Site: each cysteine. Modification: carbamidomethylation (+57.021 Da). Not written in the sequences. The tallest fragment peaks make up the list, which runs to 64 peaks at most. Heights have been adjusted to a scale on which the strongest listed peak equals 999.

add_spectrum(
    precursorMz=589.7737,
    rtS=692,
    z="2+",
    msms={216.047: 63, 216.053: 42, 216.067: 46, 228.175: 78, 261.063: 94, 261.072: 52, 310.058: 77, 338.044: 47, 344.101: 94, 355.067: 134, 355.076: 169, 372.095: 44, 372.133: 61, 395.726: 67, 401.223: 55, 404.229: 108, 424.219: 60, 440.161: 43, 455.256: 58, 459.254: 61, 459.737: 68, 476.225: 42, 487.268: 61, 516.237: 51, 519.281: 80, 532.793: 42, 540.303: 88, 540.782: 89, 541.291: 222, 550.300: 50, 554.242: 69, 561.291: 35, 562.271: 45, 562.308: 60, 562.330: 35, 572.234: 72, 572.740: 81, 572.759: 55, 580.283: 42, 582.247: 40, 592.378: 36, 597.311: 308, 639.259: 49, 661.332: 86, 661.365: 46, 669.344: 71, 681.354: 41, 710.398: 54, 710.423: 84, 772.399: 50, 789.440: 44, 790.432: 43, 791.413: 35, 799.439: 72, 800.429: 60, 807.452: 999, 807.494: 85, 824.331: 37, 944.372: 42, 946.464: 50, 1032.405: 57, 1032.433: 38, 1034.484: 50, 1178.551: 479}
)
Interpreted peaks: 344.101 = a2, 355.067 = b2-NH3, 372.095 = b2, 404.229 = y7 2+, 459.737 = y8-NH3 2+, 540.782 = p-H3PO4 2+, 580.283 = y5-NH3, 597.311 = y5, 710.398 = y6, 790.432 = y7-NH3, 807.452 = y7, 824.331 = b6, 944.372 = b7-NH3, 1032.433 = b8
Putative peptide: Y[+79.9663]QPLQNHAK [99%]
Modified residues: phosphorylation on Y1; Theoretical neutral mass: 1177.5281 Da; Mass error: +4.0 ppm; Matched intensity: 37%; Bond coverage: 5 of 8; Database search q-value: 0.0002; Protein's organism: Homo sapiens; Stretches of unproven order: Y1-Q2, Q5-N6, H7-A8

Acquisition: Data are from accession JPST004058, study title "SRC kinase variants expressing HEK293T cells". The sample under study is from Homo sapiens. Sample details: strain: HEK293T; material: cell lysate; extract: TiO2 phosphopeptide enrichment. Digestion was done with trypsin.